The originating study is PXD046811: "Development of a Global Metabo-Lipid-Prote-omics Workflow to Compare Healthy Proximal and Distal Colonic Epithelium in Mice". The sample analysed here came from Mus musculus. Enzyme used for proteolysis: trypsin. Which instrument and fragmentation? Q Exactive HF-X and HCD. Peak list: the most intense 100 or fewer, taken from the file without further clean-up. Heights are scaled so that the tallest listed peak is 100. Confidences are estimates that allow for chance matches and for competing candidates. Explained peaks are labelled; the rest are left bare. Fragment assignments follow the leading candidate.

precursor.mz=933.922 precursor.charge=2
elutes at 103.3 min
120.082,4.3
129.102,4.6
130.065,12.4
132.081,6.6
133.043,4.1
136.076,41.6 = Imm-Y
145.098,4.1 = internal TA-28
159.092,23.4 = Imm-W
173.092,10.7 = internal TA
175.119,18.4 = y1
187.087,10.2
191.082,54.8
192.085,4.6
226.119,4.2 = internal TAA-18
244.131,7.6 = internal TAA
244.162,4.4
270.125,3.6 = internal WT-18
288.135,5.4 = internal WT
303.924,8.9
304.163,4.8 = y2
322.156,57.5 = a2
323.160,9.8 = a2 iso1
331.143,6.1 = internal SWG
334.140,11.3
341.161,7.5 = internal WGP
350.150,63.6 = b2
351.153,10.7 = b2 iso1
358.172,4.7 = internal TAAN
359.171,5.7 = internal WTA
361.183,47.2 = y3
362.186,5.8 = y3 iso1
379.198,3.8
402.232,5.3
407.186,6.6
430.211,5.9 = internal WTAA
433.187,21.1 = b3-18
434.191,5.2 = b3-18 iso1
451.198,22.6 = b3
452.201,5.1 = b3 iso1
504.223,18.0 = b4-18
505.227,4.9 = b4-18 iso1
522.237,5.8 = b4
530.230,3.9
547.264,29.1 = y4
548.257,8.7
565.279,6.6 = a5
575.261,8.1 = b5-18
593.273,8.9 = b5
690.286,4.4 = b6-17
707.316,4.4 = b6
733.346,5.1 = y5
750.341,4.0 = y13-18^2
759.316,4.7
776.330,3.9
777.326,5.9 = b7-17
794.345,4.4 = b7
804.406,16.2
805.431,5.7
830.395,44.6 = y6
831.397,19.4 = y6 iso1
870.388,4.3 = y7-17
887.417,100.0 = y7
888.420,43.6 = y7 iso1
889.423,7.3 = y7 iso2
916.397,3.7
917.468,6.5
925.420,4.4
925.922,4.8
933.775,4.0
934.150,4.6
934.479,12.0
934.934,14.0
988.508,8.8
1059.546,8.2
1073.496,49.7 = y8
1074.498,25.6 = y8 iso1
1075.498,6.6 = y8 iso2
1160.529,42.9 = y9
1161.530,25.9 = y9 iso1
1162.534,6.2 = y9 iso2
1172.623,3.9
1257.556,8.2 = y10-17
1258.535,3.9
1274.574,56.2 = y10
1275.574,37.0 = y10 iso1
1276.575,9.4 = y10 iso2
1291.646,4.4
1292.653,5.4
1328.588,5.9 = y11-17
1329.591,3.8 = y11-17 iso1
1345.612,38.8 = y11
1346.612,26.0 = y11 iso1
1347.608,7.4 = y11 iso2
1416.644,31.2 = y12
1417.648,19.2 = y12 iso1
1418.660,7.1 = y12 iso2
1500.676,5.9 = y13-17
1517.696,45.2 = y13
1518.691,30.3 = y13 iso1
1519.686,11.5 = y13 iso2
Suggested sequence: YWTAANSWGPWWGER (confidence 0.99)
Modified residues: none
Formula: C90H111N23O22
Calculated monoisotopic mass: 1865.8274 Da
Species: Mus musculus
Observed mass: 1865.829 Da
Residues the ladder does not order: Y1-W2